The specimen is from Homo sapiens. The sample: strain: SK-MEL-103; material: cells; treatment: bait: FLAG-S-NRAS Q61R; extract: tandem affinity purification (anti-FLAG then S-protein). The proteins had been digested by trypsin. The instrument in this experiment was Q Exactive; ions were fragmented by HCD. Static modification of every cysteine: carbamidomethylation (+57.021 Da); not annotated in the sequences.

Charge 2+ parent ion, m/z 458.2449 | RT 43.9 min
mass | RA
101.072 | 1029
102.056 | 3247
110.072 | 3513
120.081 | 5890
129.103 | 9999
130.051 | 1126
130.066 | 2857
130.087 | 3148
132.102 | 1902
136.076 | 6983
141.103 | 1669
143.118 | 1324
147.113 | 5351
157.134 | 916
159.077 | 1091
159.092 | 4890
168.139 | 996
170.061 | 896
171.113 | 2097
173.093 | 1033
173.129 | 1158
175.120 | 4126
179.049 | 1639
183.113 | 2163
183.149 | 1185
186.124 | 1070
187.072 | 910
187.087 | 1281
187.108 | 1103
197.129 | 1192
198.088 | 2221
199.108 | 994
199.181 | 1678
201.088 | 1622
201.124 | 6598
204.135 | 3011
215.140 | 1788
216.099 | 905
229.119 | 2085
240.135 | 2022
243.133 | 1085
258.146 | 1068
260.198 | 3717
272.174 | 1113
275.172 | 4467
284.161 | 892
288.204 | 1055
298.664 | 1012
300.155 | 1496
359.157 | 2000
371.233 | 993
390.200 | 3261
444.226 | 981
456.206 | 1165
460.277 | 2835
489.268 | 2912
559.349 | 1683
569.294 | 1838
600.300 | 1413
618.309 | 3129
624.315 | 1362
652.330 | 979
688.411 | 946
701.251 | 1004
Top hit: KDDPLTNL, probability 0.60
Peak identities: 132.102 (y1); 460.277 (y4); 359.157 (b3); 456.206 (b4); 569.294 (b5); 229.119 (y2-NH3); 652.330 (b6-H2O)